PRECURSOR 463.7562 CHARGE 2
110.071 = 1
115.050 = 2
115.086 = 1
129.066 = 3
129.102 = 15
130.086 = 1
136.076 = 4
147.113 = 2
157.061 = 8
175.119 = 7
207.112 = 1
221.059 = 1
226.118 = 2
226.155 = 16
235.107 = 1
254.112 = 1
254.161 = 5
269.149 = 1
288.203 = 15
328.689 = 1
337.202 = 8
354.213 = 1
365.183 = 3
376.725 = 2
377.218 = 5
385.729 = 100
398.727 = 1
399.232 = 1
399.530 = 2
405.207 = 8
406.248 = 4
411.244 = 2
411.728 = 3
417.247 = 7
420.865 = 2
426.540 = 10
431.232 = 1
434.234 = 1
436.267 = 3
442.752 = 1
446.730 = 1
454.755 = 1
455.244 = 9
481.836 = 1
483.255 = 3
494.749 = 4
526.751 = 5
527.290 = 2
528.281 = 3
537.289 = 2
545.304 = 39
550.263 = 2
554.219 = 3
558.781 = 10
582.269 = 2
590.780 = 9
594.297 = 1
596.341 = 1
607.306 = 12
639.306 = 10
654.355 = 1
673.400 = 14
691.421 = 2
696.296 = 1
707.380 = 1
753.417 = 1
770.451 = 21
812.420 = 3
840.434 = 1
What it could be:
* (ac)-NPKQELR: fairly high, 90%
Molecular formula: C39H67N13O13
Calculated monoisotopic mass: 925.4981 Da
Precursor mass error: -0.3 ppm
Matched intensity: 67%
Bonds covered: 6 of 6
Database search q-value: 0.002
Residues whose order the peaks leave open: none
Identified fragments:
129.066,a1
157.061,b1
175.119,y1
226.118,a2
226.155,internal-PK
254.112,b2
288.203,y2
328.689,y5-NH3++
337.202,y5++
354.213,a3
365.183,b3-NH3
376.725,y6-H2O++
377.218,y6-NH3++
385.729,y6++
399.232,y3-H2O
417.247,y3
454.755,parent-H2O++
455.244,parent-NH3++
483.255,internal-PKQE
527.290,y4-H2O
528.281,y4-NH3
545.304,y4
596.341,internal-PKQEL
639.306,b5
673.400,y5
753.417,y6-NH3
770.451,y6

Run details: Conditions of this sample: run type: standard; material: synthetic tryptic peptide pool. The mass spectrometer used was Orbitrap Fusion ETD, with HCD as the fragmentation method. Origin: chemical peptide synthesis.